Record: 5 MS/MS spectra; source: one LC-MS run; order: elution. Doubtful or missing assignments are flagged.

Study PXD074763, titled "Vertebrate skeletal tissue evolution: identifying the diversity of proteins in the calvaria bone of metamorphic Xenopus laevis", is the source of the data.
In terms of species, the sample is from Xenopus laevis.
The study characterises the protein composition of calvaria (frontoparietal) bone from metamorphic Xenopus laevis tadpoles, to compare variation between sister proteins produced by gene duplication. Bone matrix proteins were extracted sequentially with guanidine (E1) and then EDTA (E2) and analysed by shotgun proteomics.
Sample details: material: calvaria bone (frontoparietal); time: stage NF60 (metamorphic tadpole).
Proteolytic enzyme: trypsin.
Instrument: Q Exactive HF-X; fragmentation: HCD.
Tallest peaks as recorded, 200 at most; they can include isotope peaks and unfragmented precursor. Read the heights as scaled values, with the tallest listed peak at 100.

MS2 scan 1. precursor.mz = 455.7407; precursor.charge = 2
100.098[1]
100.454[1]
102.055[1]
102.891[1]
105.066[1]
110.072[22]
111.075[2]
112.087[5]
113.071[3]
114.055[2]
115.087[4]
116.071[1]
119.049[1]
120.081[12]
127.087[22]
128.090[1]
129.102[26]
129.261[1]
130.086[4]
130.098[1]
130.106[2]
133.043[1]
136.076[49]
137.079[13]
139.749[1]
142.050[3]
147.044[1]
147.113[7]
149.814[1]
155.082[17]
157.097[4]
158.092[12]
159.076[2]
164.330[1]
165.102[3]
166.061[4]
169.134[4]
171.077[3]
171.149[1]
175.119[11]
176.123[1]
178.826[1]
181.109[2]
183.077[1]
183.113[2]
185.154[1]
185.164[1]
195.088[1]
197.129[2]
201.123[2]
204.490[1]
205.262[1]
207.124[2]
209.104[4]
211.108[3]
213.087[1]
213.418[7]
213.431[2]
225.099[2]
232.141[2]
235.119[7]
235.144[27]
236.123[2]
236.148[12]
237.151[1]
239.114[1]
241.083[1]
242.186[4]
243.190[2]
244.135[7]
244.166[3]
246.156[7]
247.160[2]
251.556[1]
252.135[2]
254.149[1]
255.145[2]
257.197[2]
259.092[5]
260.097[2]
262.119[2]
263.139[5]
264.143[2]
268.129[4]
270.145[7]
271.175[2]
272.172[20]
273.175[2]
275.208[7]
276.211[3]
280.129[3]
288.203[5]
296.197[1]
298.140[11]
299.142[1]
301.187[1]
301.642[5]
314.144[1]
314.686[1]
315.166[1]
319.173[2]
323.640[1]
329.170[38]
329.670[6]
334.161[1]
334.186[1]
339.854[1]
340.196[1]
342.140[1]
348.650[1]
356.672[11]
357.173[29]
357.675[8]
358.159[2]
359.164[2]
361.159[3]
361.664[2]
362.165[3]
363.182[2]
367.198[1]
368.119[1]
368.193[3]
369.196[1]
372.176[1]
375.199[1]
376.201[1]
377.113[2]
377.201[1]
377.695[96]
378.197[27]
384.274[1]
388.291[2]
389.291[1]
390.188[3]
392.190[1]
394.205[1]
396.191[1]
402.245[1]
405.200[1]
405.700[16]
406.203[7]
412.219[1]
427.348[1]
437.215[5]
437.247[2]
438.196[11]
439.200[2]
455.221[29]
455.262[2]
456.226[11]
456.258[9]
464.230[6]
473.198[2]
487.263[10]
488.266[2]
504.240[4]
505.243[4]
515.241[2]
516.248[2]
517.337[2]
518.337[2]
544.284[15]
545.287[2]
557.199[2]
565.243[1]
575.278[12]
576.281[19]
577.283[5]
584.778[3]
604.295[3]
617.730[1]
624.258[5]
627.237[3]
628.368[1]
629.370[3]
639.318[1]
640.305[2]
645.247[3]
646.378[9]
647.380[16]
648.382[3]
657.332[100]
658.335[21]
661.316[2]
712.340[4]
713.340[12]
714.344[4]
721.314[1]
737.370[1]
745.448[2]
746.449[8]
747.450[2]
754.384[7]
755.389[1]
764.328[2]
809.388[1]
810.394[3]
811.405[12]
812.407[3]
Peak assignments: 112.087 -> immonium R-17; 129.102 -> a2; 157.097 -> b2; 158.092 -> y1-17; 175.119 -> y1; 176.123 -> y1 13C; 244.135 -> y5^2; 254.149 -> b3; 268.129 -> internal-GPP[+15.9949]; 319.173 -> y3; 329.170 -> y7^2; 329.670 -> y7^2 13C; 367.198 -> b4; 377.695 -> y8^2; 378.197 -> y8^2 13C; 396.191 -> internal-P[+15.9949]GPAG; 487.263 -> y5; 488.266 -> y5 13C; 544.284 -> y6; 545.287 -> y6 13C; 639.318 -> y7-18; 640.305 -> y7-17; 657.332 -> y7; 658.335 -> y7 13C; 754.384 -> y8; 755.389 -> y8 13C; 811.405 -> y9; 812.407 -> y9 13C
What it could be:
  VGPP[+15.9949]GPAGSR: moderate, 75%

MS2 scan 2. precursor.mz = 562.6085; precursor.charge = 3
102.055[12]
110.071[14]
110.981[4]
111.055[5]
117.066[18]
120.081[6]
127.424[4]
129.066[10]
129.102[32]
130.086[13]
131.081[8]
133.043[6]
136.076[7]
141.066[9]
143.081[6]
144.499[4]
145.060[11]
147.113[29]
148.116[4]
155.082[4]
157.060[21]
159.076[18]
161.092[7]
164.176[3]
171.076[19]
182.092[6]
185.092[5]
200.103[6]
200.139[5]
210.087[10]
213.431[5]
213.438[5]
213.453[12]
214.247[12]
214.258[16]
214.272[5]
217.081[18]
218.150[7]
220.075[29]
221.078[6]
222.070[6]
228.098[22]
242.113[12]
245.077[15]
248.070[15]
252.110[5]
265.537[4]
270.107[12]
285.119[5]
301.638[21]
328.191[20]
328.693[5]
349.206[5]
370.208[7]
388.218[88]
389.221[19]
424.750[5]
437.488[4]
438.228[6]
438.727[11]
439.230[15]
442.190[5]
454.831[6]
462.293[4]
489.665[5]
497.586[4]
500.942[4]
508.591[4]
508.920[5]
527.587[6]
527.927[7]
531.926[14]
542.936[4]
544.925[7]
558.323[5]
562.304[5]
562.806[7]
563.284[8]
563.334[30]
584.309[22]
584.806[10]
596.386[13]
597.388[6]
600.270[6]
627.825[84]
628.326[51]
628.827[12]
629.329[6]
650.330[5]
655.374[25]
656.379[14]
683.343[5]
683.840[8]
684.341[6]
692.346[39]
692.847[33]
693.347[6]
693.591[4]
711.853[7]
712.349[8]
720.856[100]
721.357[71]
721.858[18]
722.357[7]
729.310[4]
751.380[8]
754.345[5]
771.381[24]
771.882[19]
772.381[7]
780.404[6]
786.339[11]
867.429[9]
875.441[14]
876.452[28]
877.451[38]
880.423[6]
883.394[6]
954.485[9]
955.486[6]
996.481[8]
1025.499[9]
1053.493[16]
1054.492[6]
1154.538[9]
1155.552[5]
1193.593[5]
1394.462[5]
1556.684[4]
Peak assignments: 102.055 -> immonium E; 117.066 -> a2; 129.066 -> internal-GA; 129.102 -> y1-18; 130.086 -> y1-17; 131.081 -> internal-TG-28; 141.066 -> internal-TG-18; 143.081 -> internal-P[+15.9949]G-28; 145.060 -> b2; 147.113 -> y1; 148.116 -> y1 13C; 155.082 -> internal-PG; 159.076 -> internal-TG; 171.076 -> internal-P[+15.9949]G; 200.139 -> y2-18; 217.081 -> internal-ES; 218.150 -> y2; 228.098 -> b3-18; 242.113 -> internal-P[+15.9949]GA; 285.119 -> b4-18; 328.191 -> y7^2; 328.693 -> y7^2 13C; 370.208 -> y4-18; 388.218 -> y4; 389.221 -> y4 13C; 558.323 -> y6; 584.309 -> y12^2; 584.806 -> y12^2 13C; 627.825 -> y13^2; 628.326 -> y13^2 13C; 628.827 -> y13^2 13C2; 629.329 -> y13^2 13C3; 655.374 -> y7; 656.379 -> y7 13C; 683.343 -> y14-18^2; 683.840 -> y14-18^2 13C; 684.341 -> y14-18^2 13C2; 692.346 -> y14^2; 692.847 -> y14^2 13C; 693.347 -> y14^2 13C2; 711.853 -> y15-18^2; 712.349 -> y15-17^2; 720.856 -> y15^2; 721.357 -> y15^2 13C; 721.858 -> y15^2 13C2; 722.357 -> y15^2 13C3; 771.381 -> y16^2; 771.882 -> y16^2 13C; 772.381 -> y16^2 13C2; 954.485 -> y10; 955.486 -> y10 13C
What it could be:
  GSTGESGRP[+15.9949]GEPGLP[+15.9949]GAK: moderate, 70%

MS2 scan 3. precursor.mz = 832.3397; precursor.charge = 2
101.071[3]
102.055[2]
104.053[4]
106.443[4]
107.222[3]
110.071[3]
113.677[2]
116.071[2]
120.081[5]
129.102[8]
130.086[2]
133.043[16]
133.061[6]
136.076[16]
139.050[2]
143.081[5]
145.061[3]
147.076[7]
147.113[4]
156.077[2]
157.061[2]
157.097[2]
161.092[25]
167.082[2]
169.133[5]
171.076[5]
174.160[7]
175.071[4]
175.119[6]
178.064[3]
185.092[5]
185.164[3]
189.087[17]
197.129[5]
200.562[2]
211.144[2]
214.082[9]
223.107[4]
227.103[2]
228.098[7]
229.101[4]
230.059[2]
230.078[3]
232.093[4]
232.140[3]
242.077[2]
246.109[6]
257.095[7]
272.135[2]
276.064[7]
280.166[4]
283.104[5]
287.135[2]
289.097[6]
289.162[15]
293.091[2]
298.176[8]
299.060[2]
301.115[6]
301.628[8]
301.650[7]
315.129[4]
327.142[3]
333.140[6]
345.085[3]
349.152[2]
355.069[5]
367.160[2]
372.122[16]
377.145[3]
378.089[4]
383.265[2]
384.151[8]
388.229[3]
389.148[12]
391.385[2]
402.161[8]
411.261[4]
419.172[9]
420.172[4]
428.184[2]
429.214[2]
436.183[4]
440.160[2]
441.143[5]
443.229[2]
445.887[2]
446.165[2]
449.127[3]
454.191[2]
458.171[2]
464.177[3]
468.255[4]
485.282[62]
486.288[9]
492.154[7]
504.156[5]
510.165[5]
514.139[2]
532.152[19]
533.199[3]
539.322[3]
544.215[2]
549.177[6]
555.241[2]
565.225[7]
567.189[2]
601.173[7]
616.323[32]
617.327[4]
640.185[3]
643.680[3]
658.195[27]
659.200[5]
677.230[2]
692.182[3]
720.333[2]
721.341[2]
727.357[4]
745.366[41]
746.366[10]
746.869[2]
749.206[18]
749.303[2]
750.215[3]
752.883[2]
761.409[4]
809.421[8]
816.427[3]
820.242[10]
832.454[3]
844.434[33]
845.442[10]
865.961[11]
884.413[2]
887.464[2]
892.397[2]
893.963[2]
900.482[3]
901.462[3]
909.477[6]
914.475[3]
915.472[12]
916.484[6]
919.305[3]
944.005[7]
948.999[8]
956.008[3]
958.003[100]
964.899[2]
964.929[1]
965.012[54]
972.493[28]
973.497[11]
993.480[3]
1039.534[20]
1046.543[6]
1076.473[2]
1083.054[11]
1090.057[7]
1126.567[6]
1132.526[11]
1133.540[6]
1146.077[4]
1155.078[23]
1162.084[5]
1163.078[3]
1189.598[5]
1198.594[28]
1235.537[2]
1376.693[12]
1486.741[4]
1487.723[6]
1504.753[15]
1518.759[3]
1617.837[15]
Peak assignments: 102.055 -> immonium E; 104.053 -> immonium M; 133.043 -> immonium C(cam); 175.119 -> y1; 232.140 -> y2; 257.095 -> b2; 272.135 -> y3-17; 289.097 -> internal-C[+57.0215]GA; 289.162 -> y3; 372.122 -> b3; 378.089 -> internal-C[+57.0215]C[+57.0215]G; 388.229 -> y4; 389.148 -> internal-LDC[+57.0215]; 449.127 -> internal-C[+57.0215]C[+57.0215]GA; 468.255 -> y5-17; 485.282 -> y5; 486.288 -> y5 13C; 504.156 -> a4; 514.139 -> b4-18; 532.152 -> b4; 549.177 -> internal-LDC[+57.0215]C[+57.0215]; 616.323 -> y6; 617.327 -> y6 13C; 692.182 -> b5; 727.357 -> y7-18; 745.366 -> y7; 746.366 -> y7 13C; 749.206 -> b6; 750.215 -> b6 13C; 820.242 -> b7; 844.434 -> y8; 845.442 -> y8 13C; 915.472 -> y9; 916.484 -> y9 13C; 919.305 -> b8; 972.493 -> y10; 973.497 -> y10 13C; 1132.526 -> y11
What it could be:
  C[+39.9949]LDC[+57.0215]C[+57.0215]GAVEMPVGGR: moderate, 75%

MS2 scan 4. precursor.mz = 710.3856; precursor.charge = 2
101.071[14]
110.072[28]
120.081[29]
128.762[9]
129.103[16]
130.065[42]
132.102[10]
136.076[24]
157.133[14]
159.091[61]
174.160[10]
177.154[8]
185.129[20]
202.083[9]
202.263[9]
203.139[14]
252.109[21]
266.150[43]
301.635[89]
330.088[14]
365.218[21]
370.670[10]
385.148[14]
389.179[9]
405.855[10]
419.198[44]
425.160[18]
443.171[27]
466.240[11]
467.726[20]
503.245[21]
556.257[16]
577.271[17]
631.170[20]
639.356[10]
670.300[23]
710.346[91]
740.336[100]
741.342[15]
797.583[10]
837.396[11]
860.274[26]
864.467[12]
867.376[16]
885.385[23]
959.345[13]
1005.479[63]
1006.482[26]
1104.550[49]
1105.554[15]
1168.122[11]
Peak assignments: 110.072 -> immonium H; 132.102 -> y1; 136.076 -> immonium Y; 185.129 -> y2-18; 203.139 -> y2; 252.109 -> b2; 266.150 -> internal-PPA; 365.218 -> internal-PPAV; 370.670 -> b6^2; 419.198 -> b7^2; 467.726 -> b8^2; 503.245 -> b9^2; 577.271 -> b5; 740.336 -> b6; 741.342 -> b6 13C; 837.396 -> b7; 1005.479 -> b9; 1006.482 -> b9 13C; 1104.550 -> b10; 1105.554 -> b10 13C
What it could be:
  NHPDLYPPAVLAL: very strong, 99%
Order not shown by the fragments: N1-H2, P3-L5

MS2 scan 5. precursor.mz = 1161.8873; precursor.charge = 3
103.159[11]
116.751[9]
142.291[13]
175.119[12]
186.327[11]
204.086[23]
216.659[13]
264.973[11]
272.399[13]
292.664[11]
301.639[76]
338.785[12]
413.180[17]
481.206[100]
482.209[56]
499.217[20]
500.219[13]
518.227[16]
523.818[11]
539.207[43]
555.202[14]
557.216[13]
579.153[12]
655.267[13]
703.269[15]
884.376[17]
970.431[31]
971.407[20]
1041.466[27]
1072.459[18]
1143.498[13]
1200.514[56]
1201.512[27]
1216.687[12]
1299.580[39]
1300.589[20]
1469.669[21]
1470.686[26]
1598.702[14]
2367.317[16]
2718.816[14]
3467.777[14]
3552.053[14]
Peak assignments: 175.119 -> y1; 655.267 -> y5; 703.269 -> b7; 884.376 -> y7; 970.431 -> b10; 971.407 -> y8; 1041.466 -> b11; 1072.459 -> y9; 1143.498 -> y10; 1200.514 -> y11; 1201.512 -> y11 13C; 1299.580 -> y12; 1300.589 -> y12 13C; 1469.669 -> y14; 1470.686 -> y28^2
What it could be:
  IN[+0.9840]GEAGC[+57.0215]PAVAPIDNVYGTLGIVGATSTQDYSDR isolated at M+1: strong, 90%
Order not shown by the fragments: I1-G6, P8-V10, P12-L20, G21-I22, T28-Q29, D30-D33